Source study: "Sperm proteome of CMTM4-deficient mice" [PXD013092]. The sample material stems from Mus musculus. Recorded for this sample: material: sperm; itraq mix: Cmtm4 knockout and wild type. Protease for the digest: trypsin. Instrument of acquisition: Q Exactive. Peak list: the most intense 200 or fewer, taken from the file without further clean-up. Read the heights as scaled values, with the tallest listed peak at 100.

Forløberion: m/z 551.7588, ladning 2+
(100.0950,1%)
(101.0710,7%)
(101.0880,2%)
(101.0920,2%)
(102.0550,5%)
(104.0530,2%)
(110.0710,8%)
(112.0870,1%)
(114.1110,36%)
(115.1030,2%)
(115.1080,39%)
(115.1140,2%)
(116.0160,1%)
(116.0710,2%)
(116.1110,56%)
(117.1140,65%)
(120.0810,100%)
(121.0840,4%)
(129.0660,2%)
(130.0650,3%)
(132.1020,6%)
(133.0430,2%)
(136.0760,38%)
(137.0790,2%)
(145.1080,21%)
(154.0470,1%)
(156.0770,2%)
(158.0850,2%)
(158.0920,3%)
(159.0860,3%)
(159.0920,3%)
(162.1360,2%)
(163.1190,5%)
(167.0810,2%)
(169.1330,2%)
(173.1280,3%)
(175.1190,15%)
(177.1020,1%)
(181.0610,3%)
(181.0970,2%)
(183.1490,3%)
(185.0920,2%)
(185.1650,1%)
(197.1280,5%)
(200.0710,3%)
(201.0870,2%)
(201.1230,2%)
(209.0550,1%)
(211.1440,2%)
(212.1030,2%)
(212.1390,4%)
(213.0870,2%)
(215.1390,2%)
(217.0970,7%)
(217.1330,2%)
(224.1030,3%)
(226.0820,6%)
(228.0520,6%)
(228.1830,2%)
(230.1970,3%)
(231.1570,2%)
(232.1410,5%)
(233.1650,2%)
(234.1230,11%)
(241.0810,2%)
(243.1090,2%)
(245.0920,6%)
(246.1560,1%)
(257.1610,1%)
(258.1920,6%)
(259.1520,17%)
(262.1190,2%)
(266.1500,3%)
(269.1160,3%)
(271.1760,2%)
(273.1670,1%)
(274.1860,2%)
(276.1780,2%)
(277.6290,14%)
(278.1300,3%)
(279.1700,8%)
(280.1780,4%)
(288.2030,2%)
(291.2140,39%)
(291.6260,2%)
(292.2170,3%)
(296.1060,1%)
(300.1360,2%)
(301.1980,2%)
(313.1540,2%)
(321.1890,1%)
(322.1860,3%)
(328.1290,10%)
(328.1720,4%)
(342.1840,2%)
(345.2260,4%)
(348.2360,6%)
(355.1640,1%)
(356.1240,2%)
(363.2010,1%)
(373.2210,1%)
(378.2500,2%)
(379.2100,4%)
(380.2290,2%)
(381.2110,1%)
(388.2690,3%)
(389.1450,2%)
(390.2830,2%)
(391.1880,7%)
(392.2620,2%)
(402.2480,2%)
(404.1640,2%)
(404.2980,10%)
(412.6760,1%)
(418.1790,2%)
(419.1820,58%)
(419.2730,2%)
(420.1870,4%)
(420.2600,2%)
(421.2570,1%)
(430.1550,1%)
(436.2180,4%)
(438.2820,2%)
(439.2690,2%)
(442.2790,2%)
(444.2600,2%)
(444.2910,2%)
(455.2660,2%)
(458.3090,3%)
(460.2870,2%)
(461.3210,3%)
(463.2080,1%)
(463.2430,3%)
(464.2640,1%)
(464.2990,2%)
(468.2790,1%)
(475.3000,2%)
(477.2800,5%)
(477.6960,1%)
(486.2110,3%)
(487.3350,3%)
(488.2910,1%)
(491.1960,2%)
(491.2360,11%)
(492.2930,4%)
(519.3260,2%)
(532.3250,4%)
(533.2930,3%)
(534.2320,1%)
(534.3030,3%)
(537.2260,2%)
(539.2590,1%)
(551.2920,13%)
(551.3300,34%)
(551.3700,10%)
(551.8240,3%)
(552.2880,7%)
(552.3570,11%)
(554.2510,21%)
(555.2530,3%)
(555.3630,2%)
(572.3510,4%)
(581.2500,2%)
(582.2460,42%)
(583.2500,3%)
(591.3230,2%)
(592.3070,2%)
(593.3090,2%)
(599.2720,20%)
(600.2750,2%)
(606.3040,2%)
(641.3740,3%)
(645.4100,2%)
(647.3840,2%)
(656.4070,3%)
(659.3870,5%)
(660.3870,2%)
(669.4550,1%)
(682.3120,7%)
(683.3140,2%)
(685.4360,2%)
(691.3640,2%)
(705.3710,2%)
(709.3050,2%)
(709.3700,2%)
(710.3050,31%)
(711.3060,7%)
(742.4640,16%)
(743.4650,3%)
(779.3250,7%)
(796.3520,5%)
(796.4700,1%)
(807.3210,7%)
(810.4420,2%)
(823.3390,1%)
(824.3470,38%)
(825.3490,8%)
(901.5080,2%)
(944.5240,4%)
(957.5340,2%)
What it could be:
1) (itraq4)-NC(cam)YQNFL (95%)
Chemical formula: C46[13C]3H71N12[15N]O14S | Error: -0.4 ppm | Bonds covered: 6 of 6 | Source protein: Cytochrome c oxidase subunit 6B2 (Cox6b2, Q80ZN9) | Organism: Mus musculus | Cleavage: one end was not made by the enzyme | Order not fixed by the main ion series: none
Fragment ions: 132.1020 = y1, 279.1700 = y2, 259.1520 = b1, 419.1820 = b2, 582.2460 = b3, 710.3050 = b4, 824.3470 = b5, 807.3210 = b5-NH3, 231.1570 = a1, 391.1880 = a2, 554.2510 = a3, 682.3120 = a4, 796.3520 = a5, 234.1230 = int NF-CO, 243.1090 = int QN, 262.1190 = int NF, 101.0710 = immonium Q, 120.0810 = immonium F, 133.0430 = immonium C(cam), 136.0760 = immonium Y, 145.1080 = cleaved tag, 114.1110 = reporter ion, 115.1030 = reporter ion, 115.1080 = reporter ion, 115.1140 = reporter ion, 116.1110 = reporter ion, 117.1140 = reporter ion, 121.0840 = immonium F 13C, 137.0790 = immonium Y 13C, 420.1870 = b2 13C, 555.2530 = a3 13C, 583.2500 = b3 13C, 683.3140 = a4 13C, 711.3060 = b4 13C, 825.3490 = b5 13C